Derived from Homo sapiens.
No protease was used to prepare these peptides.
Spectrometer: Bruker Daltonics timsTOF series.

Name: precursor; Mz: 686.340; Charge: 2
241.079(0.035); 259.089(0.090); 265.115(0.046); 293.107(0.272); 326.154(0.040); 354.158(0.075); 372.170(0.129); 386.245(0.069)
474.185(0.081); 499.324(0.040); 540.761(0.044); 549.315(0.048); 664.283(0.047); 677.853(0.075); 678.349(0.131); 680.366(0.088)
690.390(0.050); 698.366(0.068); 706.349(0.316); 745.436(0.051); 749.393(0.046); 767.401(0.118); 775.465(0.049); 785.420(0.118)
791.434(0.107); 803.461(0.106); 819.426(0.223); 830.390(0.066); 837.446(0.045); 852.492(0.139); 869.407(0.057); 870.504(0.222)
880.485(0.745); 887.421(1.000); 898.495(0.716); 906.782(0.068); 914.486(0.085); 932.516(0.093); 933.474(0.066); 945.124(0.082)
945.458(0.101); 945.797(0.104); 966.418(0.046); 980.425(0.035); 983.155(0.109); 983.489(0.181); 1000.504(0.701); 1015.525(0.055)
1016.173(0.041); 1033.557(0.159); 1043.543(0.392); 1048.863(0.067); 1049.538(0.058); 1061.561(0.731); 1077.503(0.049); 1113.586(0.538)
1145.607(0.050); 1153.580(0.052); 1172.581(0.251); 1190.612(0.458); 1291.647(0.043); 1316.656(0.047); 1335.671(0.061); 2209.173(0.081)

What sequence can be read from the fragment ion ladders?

With m/z 686.340 and charge 2+, the precursor has a neutral mass of 1370.665 Da.

y series from the C-terminal end, starting value H2O + H+ (19.018):
y 474.185: +455.167 = a gap of unknown composition
y 830.390: +356.205 = a gap of unknown composition
y 887.421: +57.031 = G
y 1000.504: +113.083 = L/I
y 1113.586: +113.082 = L/I
MH+ - last y ion: 258.09 = maybe E + E

Series: b; read from: N-terminus; start: a proton (1.007):
b2 259.089: +258.082 = maybe E + E
b3 372.170: +113.081 = L/I
b 698.366: +326.196 = a gap of unknown composition
b 898.495: +200.129 = a gap that could be L/I + S, or T + V
b 1061.561: +163.066 = Y
b 1190.612: +129.051 = E
From the final b ion to the whole peptide (MH+ minus water): 163.05 = Y

From b 698.366, y 830.390 and the neutral mass: 156.08 = R

From these steps alone: {258.082}LLGR{200.129}YEY. Each L may be isoleucine.

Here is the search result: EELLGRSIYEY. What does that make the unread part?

- EE: calculated 258.085, observed 258.082
- SI: calculated 200.116, observed 200.129
Peptide mass: 1370.672 Da (calculated).

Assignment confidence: 0.99
Marked peaks: 241.079 b2-H2O | 259.089 b2 | 293.107 y2-H2O | 354.158 b3-H2O | 372.170 b3 | 474.185 y3 | 680.366 b6-H2O | 698.366 b6 | 767.401 b7-H2O | 785.420 b7 | 830.390 y6 | 869.407 y7-H2O | 870.504 a8 | 880.485 b8-H2O | 887.421 y7 | 898.495 b8 | 983.489 y8-NH3 | 1000.504 y8 | 1033.557 a9 | 1043.543 b9-H2O | 1061.561 b9 | 1113.586 y9 | 1172.581 b10-H2O | 1190.612 b10